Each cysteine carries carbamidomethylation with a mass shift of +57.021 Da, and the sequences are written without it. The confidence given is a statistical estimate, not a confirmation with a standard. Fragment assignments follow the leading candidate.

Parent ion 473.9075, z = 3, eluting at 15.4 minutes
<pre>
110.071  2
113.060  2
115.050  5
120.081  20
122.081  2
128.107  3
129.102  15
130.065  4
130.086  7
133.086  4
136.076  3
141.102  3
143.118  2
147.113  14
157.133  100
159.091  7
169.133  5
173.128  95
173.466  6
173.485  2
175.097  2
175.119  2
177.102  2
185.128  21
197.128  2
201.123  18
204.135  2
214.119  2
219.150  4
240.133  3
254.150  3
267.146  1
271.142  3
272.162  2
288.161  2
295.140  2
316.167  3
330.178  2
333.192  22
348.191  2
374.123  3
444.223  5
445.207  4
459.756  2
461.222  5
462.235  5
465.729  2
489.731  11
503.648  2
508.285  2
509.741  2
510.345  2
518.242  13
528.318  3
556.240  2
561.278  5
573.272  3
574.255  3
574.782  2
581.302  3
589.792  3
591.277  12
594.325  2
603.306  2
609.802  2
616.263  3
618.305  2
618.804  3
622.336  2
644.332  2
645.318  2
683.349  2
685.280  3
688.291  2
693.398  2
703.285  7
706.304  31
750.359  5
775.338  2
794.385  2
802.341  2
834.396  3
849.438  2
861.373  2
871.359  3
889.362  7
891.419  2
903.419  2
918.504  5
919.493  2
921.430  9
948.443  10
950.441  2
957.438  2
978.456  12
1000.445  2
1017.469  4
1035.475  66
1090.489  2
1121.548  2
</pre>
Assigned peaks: {"129.102": "y1-H2O", "130.086": "y1-NH3", "147.113": "y1", "157.133": "a2", "159.091": "immonium W", "173.128": "IS-CO internal", "185.128": "b2", "201.123": "IS internal", "254.150": "b3-H2O", "272.162": "b3", "316.167": "y2-NH3", "330.178": "SK(gg) internal", "333.192": "y2", "444.223": "y3-H2O", "445.207": "y3-NH3", "462.235": "y3", "518.242": "y7++", "573.272": "y4-H2O", "574.255": "y4-NH3", "574.782": "y8++", "591.277": "y4", "618.305": "y9++", "688.291": "y5-H2O", "706.304": "y5", "948.443": "y6", "1017.469": "y7-H2O", "1035.475": "y7"}
Candidate: AISISK(gg)DEEWK, 0.99
Modifications: a diglycine remnant of ubiquitin on K6
Mass error: -2.5 ppm
Matched intensity: 67%
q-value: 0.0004
Stretches of unproven order: A1-I2

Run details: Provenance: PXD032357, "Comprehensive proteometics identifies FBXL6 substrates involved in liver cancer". The sample originates from Mus musculus. Sample conditions: material: liver tissue; health: normal tissue. Proteins were proteolysed with trypsin. Peptides were fragmented with HCD and the spectra were recorded on Orbitrap Fusion.